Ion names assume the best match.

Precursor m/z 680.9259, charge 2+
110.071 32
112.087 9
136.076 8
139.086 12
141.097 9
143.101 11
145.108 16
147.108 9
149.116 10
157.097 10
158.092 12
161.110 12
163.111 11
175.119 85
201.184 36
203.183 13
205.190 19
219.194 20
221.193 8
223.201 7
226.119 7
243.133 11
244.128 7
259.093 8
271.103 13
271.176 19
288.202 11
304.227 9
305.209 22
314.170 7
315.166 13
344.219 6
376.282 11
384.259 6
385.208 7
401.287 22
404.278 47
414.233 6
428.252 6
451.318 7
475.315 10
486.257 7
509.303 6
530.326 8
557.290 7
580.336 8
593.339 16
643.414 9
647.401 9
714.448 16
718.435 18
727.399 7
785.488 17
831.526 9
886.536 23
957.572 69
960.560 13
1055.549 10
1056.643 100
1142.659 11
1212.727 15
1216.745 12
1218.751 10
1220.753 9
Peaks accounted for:
175.119	y1
288.202	y2
401.287	y3
530.326	y4
643.414	y5
714.448	y6
785.488	y7
886.536	y8
957.572	y9
404.278	b1
475.315	b2
647.401	b4
718.435	b5
831.526	b6
960.560	b7
158.092	y1-NH3
271.176	y2-NH3
384.259	y3-NH3
376.282	a1
226.119	internal-ATA-H2O
243.133	internal-LE
244.128	internal-ATA
314.170	internal-ALE
315.166	internal-ATAA
385.208	internal-AALE
112.087	immonium R-NH3
305.209	whole tag
Leading candidate: [+304.2054]-VATAALEILR (very strong)
PTMs: an iTRAQ 8-plex tag on the N-terminus; Chemical formula: C54[13C]7H109N16[15N]O17; Calculated monoisotopic mass: 1359.8393 Da; Intensity explained: 49%; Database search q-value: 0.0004; Species: Phaeodactylum tricornutum; Precursor neutral mass: 1359.837 Da

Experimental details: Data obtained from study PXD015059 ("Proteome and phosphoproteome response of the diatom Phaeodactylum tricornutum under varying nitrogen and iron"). The sample was taken from Phaeodactylum tricornutum. Recorded for this sample: material: cells. Digest: trypsin. The data come from LTQ Orbitrap Velos.